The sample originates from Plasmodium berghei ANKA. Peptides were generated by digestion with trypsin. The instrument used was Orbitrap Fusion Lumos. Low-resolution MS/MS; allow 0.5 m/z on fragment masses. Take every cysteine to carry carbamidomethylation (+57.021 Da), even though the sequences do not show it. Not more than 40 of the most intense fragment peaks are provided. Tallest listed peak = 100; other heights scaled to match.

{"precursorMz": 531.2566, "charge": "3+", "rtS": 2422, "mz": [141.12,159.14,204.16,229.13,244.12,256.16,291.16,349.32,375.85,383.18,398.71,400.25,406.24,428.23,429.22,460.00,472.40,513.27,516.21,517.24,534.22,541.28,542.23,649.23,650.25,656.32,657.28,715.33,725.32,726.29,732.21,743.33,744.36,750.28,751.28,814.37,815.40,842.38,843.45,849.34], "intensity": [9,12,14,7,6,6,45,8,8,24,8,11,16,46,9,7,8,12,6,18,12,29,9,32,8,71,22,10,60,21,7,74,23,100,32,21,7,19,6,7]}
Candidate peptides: unknown
Precursor neutral mass: 1590.748 Da